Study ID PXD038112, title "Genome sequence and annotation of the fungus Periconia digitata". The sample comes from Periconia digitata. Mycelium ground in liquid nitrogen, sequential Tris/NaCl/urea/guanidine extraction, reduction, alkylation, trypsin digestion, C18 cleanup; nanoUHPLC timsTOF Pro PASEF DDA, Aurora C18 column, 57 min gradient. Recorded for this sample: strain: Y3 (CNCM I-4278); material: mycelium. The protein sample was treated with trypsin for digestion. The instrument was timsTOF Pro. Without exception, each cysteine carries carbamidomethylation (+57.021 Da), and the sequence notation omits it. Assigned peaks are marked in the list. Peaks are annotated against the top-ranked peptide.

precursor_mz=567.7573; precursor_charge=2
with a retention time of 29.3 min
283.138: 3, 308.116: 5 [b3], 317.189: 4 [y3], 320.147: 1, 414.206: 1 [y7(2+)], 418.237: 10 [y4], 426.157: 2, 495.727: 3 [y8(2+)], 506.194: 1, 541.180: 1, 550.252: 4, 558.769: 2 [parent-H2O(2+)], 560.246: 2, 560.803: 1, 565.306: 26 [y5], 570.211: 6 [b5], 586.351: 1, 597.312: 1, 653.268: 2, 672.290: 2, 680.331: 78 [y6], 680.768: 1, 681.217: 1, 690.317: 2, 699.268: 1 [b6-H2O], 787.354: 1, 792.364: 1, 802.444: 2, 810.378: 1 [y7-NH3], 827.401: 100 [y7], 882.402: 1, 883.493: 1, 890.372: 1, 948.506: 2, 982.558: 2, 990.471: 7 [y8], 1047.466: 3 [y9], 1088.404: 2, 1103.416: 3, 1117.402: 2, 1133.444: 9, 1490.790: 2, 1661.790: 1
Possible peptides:
#1 SGYFDFTAAR [near certain]
Modified residues: none; Calculated monoisotopic mass: 1133.5142 Da; Precursor error: -12.4 ppm; Matched intensity: 81%; Species: Periconia digitata; Precursor neutral mass: 1133.500 Da; Residues whose order the peaks leave open: A8-R10